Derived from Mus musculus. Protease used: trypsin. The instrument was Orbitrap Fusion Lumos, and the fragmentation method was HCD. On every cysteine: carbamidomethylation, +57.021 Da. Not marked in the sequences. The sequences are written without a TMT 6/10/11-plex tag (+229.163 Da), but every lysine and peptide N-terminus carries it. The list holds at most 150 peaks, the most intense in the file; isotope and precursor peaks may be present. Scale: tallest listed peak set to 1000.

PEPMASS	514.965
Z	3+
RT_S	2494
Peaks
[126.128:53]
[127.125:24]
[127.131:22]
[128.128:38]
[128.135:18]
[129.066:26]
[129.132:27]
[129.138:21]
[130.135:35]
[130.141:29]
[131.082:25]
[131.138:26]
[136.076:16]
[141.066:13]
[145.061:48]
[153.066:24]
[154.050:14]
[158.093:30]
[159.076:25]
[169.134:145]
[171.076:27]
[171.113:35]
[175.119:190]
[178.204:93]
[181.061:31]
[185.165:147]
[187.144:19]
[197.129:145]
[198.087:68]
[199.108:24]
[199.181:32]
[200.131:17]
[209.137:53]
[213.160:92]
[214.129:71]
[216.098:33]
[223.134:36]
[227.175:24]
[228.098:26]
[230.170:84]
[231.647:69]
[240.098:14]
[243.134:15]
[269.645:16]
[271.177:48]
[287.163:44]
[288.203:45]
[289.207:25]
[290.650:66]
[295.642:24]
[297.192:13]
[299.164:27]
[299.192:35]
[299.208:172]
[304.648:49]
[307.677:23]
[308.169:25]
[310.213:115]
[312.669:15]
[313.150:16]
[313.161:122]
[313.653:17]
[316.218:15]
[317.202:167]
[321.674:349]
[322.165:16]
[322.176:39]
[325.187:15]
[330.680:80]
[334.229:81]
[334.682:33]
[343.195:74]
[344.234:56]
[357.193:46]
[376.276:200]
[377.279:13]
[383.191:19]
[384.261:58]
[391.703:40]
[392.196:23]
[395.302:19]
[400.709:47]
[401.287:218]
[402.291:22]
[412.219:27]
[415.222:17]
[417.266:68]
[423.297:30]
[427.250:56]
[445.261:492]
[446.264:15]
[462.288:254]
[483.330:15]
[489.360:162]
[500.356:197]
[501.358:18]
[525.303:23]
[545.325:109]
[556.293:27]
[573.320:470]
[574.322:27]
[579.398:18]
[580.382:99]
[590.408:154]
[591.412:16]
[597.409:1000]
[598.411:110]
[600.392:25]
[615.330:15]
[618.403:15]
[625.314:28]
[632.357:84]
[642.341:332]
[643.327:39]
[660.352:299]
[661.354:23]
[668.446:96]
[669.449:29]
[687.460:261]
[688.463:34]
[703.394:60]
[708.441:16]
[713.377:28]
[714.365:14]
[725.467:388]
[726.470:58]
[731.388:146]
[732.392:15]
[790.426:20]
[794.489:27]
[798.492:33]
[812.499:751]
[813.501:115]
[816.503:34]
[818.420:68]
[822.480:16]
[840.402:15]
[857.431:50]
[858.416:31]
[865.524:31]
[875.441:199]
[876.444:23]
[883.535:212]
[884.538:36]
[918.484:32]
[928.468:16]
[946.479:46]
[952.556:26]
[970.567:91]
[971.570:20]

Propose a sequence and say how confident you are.
* SQQSASGAPVLLR 0.99

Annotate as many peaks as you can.
y1 = 175.12, y2 = 288.20, y3 = 401.29, y4 = 500.36, y5 = 597.41, y5^2+ = 299.21, y6 = 668.45, y7 = 725.47, y8 = 812.50, y9 = 883.54, y10 = 970.57, b1 = 317.20, b2 = 445.26, b3 = 573.32, b4 = 660.35, b5 = 731.39, b6 = 818.42, b7 = 875.44, b8 = 946.48, y1-NH3 = 158.09, y2-NH3 = 271.18, y3-NH3 = 384.26, y4-NH3 = 483.33, y5-NH3 = 580.38, y7-NH3 = 708.44, y8-H2O = 794.49, y9-H2O = 865.52, y10-H2O = 952.56, b2-H2O = 427.25, b3-NH3 = 556.29, b4-H2O = 642.34, b4-NH3 = 643.33, b5-H2O = 713.38, b5-NH3 = 714.37, b7-H2O = 857.43, b7-NH3 = 858.42, b8-H2O = 928.47, a2 = 417.27, a3 = 545.33, a4 = 632.36, a5 = 703.39, a6 = 790.43, a8 = 918.48, internal-GA = 129.07, internal-SA-CO = 131.08, internal-SA-H2O = 141.07, internal-SG = 145.06, internal-SA = 159.08, internal-PV-CO = 169.13, internal-VL-CO = 185.17, internal-PV = 197.13, internal-QS-H2O = 198.09, internal-LL-CO = 199.18, internal-VL = 213.16, internal-QS = 216.10, internal-LL = 227.18, internal-PVL = 310.21, internal-SGAP = 313.15, internal-GAPV = 325.19, internal-PVLL = 423.30, tag ion = 230.17, reporter = 126.13, reporter = 127.13, reporter = 127.13, reporter = 128.13, reporter = 128.14, reporter = 129.13, reporter = 129.14, reporter = 130.14, reporter = 130.14, reporter = 131.14, y3 isotope = 402.29, b2 isotope = 446.26, y4 isotope = 501.36, b3 isotope = 574.32, y5 isotope = 598.41, b4 isotope = 661.35, y6 isotope = 669.45, y7 isotope = 726.47, b5 isotope = 732.39, y8 isotope = 813.50, b7 isotope = 876.44, y9 isotope = 884.54, y10 isotope = 971.57

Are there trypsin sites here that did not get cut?
Zero.

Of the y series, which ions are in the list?
y1, y2, y3, y4, y5, y6, y7, y8, y9 and y10.

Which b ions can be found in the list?
b1, b2, b3, b4, b5, b6, b7 and b8.

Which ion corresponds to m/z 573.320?
At m/z 573.320: b3, corresponding to the first 3 residues (SQQ), charge 1+.